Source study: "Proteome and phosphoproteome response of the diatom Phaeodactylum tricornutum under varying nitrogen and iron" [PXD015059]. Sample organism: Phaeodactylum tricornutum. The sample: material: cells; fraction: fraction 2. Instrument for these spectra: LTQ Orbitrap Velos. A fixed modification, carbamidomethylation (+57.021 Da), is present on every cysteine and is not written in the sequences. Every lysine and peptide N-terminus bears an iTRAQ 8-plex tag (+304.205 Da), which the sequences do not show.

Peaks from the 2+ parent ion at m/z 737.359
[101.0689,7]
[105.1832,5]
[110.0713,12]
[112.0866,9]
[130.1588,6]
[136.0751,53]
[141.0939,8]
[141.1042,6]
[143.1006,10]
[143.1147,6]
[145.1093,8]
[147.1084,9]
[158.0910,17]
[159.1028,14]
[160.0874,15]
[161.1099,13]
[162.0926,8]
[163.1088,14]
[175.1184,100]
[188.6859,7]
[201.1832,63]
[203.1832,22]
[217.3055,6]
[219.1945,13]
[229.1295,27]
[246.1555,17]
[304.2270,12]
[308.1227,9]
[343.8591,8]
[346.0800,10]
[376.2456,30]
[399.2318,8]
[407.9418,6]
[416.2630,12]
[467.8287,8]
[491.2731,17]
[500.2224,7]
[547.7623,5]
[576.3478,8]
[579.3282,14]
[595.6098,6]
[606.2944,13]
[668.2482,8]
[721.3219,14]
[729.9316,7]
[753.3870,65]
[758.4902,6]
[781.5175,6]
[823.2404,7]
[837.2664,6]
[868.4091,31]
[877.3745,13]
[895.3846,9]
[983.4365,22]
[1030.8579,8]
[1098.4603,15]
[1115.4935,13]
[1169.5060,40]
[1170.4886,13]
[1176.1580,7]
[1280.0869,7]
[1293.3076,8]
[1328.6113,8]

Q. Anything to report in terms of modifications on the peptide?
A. No, there is none to report.

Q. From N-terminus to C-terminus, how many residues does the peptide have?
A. The peptide is 11 residues long.

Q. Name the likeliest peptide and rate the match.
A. ADDDSSYGLAR - near certain

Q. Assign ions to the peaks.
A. {"175.1184": "y_1", "246.1555": "y_2", "416.2630": "y_4", "579.3282": "y_5", "753.3870": "y_7", "868.4091": "y_8", "983.4365": "y_9", "1098.4603": "y_10", "376.2456": "b_1", "491.2731": "b_2", "606.2944": "b_3", "721.3219": "b_4", "895.3846": "b_6", "1115.4935": "b_8", "158.0910": "y_1-NH3", "229.1295": "y_2-NH3", "399.2318": "y_4-NH3", "877.3745": "b_6-H2O", "308.1227": "int. SYG", "346.0800": "int. DDD", "112.0866": "immonium R-NH3", "136.0751": "immonium Y"}

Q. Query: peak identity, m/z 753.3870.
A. m/z 753.3870 is identified as y_7, representing the last 7 residues (SSYGLAR), charge 1+.

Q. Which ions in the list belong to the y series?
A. y1, y2, y4, y5, y7, y8, y9 and y10.